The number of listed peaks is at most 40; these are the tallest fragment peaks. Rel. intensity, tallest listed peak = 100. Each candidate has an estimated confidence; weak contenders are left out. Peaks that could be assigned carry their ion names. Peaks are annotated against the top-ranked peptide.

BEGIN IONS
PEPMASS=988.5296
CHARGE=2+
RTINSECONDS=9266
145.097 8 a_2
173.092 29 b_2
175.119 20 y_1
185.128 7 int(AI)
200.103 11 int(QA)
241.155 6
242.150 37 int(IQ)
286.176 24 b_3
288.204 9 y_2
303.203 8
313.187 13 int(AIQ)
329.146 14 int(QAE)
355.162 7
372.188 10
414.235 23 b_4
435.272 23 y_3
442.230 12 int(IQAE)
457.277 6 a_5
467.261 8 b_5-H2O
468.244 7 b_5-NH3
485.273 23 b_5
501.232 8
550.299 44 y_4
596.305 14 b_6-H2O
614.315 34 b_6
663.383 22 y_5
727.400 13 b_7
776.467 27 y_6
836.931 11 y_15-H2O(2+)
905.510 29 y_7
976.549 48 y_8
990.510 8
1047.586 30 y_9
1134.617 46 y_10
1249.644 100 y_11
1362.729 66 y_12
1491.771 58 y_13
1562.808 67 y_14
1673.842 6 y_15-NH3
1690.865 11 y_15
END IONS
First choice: TAIQAEIDSAAELIDFIR, 0.90
Modifications: none; Error: +9.3 ppm; Share of listed intensity explained: 95%; Bonds covered: 16 of 17; Protein's organism: Drosophila melanogaster; Observed mass: 1975.045 Da

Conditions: Sample source (organism): Drosophila melanogaster. The sample: strain: S2R+; material: cells; silac mix: Hakai knockdown (heavy) vs lacZ control knockdown (light), forward. Proteins were proteolysed with trypsin. Data were collected with HCD fragmentation on Q Exactive Plus.